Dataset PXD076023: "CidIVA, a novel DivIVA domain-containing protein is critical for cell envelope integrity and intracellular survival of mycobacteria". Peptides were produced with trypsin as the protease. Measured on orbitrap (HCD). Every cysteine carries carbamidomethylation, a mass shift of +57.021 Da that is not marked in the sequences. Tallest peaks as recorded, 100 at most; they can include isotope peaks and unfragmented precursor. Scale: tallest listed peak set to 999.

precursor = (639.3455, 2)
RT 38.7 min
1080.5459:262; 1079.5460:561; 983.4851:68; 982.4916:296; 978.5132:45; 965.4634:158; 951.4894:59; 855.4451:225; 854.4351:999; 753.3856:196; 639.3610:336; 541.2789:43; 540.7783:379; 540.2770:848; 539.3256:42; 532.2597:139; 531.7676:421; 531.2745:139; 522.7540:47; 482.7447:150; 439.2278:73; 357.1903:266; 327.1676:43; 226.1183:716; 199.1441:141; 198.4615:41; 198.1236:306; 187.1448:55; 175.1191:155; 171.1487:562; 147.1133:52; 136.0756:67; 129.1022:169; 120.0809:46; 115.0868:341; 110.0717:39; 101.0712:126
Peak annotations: Q immonium at 101.07 | Y immonium at 136.08 | a(2) at 171.15 | y(1) at 175.12 | internal PQ-CO at 198.12 | b(2) at 199.14 | internal PQ at 226.12 | internal PQT at 327.17 | y(3) at 439.23 | y(8)-H2O^2 at 482.74 | y(9)-H2O^2 at 531.27 | y(9)-NH3^2 at 531.77 | y(9)^2 at 540.28 | y(9)^2 13C at 540.78 | y(9)^2 13C2 at 541.28 | y(6) at 753.39 | y(7) at 854.44 | y(7) 13C at 855.45 | y(8)-NH3 at 965.46 | y(8) at 982.49 | y(9) at 1079.55 | y(9) 13C at 1080.55
Assignment: VVPQTNSLTYR, 99%
PTMs: none
Chemical formula: C56H92N16O18
Theoretical neutral mass: 1276.6776 Da
Error: -0.9 ppm
Cleavages seen: 6 of 10
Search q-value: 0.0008
Order not shown by the fragments: N6-L8, T9-Y10